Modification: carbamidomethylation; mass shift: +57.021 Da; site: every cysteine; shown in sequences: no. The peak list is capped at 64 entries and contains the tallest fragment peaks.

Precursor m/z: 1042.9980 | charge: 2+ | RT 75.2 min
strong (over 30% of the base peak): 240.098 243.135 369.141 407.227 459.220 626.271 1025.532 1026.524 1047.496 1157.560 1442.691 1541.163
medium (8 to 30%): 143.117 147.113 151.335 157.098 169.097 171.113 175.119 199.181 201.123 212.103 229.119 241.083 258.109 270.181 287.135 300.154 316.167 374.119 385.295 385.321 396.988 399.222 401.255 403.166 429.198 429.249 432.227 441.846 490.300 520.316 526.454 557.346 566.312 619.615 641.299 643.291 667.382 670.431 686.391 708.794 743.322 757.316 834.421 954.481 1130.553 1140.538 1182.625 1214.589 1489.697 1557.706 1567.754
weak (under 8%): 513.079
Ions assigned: 287.135 is y3 +GPN, 626.271 is y6 +HAM, 757.316 is y7 +M, 1130.553 is y10 +FLL, 1442.691 is y13 +PTN, 1557.706 is y14 +D, 157.098 is b2 +VG, 270.181 is b3 +L, 399.222 is b4 +E, 643.291 is b6 +ED, 834.421 is b15(2+), 212.103 is y2-H2O
Peptide candidates: {"VGLEEDPTNFLLMHAMGPN": "99%"}
Elemental formula: C91H141N23O29S2
Bond coverage: 10 of 18
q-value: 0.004
Protein match: Oxaloacetate decarboxylase beta chain 1 (oadB, A0A0B7GYH1)
Residues: 422-440
Observed mass: 2083.981 Da
Termini: one end was not made by the enzyme
Order not fixed by the main ion series: V1-G2, P7-N9, F10-L12, H14-A15, G17-N19

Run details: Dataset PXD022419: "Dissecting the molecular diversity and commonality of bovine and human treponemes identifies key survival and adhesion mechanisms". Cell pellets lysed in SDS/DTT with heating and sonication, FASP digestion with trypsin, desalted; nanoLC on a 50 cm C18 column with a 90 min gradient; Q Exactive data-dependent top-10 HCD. Sample details: organism: Treponema phagedenis; material: cell pellet. Digested with trypsin. Acquired on Q Exactive.